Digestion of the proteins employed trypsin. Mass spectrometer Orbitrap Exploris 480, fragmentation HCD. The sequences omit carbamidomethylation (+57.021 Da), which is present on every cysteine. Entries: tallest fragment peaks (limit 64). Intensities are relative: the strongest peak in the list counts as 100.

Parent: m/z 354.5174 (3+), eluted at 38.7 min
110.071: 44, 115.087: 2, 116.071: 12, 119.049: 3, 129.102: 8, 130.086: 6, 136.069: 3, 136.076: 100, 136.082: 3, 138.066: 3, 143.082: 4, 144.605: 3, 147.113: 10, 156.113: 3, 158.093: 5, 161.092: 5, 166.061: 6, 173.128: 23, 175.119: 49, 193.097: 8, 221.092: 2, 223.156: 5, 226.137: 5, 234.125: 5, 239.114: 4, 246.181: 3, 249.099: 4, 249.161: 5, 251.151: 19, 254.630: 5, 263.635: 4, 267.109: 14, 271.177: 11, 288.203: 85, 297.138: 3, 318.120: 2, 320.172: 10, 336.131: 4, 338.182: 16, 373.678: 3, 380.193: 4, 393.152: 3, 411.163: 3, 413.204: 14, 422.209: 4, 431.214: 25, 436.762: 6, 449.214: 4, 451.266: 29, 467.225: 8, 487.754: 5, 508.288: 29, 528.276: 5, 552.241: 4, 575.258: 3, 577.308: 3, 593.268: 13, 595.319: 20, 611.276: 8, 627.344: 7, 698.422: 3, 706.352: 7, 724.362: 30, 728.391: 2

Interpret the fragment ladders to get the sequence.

In neutral form, the 3+ precursor at m/z 354.5174 has a mass of 1060.530 Da.

y series read C-terminus first; origin at water plus a proton (19.018):
y1 175.119: +156.101 = R
y2 288.203: +113.084 = L/I
y3 451.266: +163.063 = Y
y4 508.288: +57.022 = G
y5 595.319: +87.031 = S
y6 724.362: +129.043 = E
Spacing between the final y ion and MH+: 337.18 = an unresolved gap

Take a proton (1.007) as the start and read the b series from the N-terminus:
b(n) 338.182: +337.175 = an unresolved gap
b(n) 467.225: +129.043 = E
b(n) 611.276: +144.051 = perhaps G + S (order unknown)
MH+ minus water minus the last b ion: 432.25 = an unresolved gap

Putting the steps together: <gap 337.175>ESGYLR. This is not a full sequence. L is written for L/I.

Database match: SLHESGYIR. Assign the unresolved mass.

SLH weighs 337.175, for the gap of 337.175.
Whole peptide: calculated 1060.530 Da, measured 1060.530.

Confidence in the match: 0.99
Peaks accounted for: y1 = 175.119; y2 = 288.203; y2²⁺ = 144.605; y3 = 451.266; y3²⁺ = 226.137; y4 = 508.288; y5 = 595.319; y6 = 724.362; y7²⁺ = 431.214; y8²⁺ = 487.754; b3 = 338.182; b4 = 467.225; b6 = 611.276; y1-NH3 = 158.093; y2-NH3 = 271.177; y5-H2O = 577.308; y6-H2O = 706.352; y7-H2O²⁺ = 422.209; b3-H2O = 320.172; b4-H2O = 449.214; b6-H2O = 593.268; b6-H2O²⁺ = 297.138; a2 = 173.128; int(GY-CO) = 193.097; int(GY) = 221.092; int(LH-CO) = 223.156; int(HE-CO) = 239.114; int(HE-H2O) = 249.099; int(LH) = 251.151; int(HE) = 267.109; int(LHE) = 380.193; int(HESG) = 411.163; imm(H) = 110.071; imm(Y) = 136.076